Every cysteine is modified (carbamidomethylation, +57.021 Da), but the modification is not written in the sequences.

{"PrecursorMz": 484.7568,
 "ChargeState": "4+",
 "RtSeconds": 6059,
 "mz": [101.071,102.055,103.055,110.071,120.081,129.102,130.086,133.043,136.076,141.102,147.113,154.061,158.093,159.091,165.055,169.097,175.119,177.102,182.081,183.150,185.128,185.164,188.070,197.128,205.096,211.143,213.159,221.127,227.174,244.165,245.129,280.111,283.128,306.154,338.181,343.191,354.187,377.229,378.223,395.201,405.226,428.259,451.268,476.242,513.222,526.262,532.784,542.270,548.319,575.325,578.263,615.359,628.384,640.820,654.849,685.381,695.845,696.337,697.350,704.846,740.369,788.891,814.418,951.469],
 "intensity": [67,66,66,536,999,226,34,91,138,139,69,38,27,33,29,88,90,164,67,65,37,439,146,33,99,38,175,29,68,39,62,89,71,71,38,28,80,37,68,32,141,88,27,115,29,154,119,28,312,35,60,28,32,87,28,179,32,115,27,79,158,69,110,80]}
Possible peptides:
1. LVFPAQTDLHEHPLYR: 99%
PTMs: none
Elemental formula: C90H134N24O24
Calculated mass: 1935.0003 Da
Precursor neutral mass: 1934.998 Da
Identified fragments:
101.07  imm Q
102.06  imm E
110.07  imm H
120.08  imm F
136.08  imm Y
141.10  int. PA-CO
158.09  y1-NH3
169.10  int. PA
175.12  y1
183.15  int. PL-CO
185.16  a2
211.14  int. PL
213.16  b2
245.13  int. FP
338.18  y2
343.19  y5^2
451.27  y3
476.24  y7^2
526.26  y13^3
532.78  y8^2
548.32  y4
640.82  y10^2
685.38  y5
695.85  y11-H2O^2
696.34  y11-NH3^2
704.85  y11^2
740.37  y12^2
788.89  y13^2
814.42  y6
951.47  y7

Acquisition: Taxonomy: Homo sapiens. Conditions of this sample: material: cultured cells; method: SILAC triplex (light, medium, heavy), Q Exactive HCD DDA; mixed cell types: embryonic stem cells, embryonic stem cell-derived MSC, bone marrow-derived MSC; extract: chromatin-bound protein fraction; fraction: 7. The spectra were recorded with HCD fragmentation.